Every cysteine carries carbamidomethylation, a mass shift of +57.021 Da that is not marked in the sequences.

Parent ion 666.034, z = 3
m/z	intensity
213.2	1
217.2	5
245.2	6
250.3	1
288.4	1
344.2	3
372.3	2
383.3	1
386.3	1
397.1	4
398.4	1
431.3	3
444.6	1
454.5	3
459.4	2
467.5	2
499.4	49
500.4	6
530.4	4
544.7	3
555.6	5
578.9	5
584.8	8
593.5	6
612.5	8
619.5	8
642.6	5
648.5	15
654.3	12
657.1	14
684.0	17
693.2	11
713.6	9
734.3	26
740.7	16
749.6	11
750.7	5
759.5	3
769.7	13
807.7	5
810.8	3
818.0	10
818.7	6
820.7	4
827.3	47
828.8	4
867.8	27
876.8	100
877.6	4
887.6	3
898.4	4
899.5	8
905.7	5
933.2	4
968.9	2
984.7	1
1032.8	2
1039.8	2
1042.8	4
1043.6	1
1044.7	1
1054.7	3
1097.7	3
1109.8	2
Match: MIVDATQKPIGETLPINR
How sure: 99%
Modified residues: none | Calculated mass: 1995.0823 Da | Share of listed intensity explained: 71% | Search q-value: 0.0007 | Species: Staphylococcus aureus | Order not fixed by the main ion series: T6-Q7, P9-I10, G11-E12, P15-R18
Assigned peaks: 217.2 = a2; 245.2 = b2; 344.2 = b3; 431.3 = a4; 459.4 = b4; 499.4 = y4; 500.4 = y4 iso1; 530.4 = b5; 612.5 = y5; 619.5 = y11++; 642.6 = b12++; 693.2 = b13++; 713.6 = y6; 734.3 = y13++; 740.7 = b14-H2O++; 749.6 = b14++; 759.5 = b7; 769.7 = y14++; 818.0 = y15-H2O++; 827.3 = y15++; 867.8 = y16-H2O++; 876.8 = y16++; 887.6 = b8; 899.5 = y8; 933.2 = y17++; 1097.7 = b10; 1109.8 = y10

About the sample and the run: Organism(s): Staphylococcus aureus subsp. aureus str. Newman. Sample conditions: strain: Newman; material: cells; medium: chemically defined medium without methionine; treatment: methionine addition after methionine deprivation; dose: 10 mM methionine. Proteolysis: trypsin. The fragment scans are low resolution (about ±0.5 m/z).